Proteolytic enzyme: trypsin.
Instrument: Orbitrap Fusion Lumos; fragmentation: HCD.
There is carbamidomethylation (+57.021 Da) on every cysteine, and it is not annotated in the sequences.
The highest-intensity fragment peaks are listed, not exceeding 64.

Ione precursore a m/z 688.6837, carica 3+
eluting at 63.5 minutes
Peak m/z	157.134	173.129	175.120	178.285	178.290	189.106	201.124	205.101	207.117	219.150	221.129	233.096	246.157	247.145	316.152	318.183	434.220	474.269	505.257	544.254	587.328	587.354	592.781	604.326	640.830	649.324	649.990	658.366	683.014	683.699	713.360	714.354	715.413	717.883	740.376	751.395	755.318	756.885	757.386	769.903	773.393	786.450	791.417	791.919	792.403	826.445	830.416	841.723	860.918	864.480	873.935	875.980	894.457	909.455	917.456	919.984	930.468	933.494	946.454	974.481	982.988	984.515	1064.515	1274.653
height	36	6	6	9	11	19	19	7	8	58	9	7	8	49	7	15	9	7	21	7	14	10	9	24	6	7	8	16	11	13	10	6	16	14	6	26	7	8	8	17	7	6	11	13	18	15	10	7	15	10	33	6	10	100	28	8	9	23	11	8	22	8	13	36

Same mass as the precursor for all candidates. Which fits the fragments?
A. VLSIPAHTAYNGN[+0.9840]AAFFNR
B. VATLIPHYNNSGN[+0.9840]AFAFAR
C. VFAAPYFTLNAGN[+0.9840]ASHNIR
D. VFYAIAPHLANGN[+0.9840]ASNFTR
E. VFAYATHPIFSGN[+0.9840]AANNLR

The answer is E. The counts of b and y ions that match are 2 for A, 3 for B, 7 for C, 5 for D and 15 for E.

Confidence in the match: almost certain, 99%
Annotated peaks: y1 = 175.12, a2 = 219.15, b2 = 247.15, b3 = 318.18, y5 = 587.33, y6 = 658.37, prec-NH3(3+) = 683.01, y14(2+) = 756.89, y14(2+) M+1 = 757.39, y7 = 773.39, y15(2+) = 792.40, y8 = 830.42, y16(2+) = 873.94, y17(2+) = 909.46, y9 = 917.46, y18-NH3(2+) = 974.48, y18(2+) = 982.99, y10 = 1064.52, y12 = 1274.65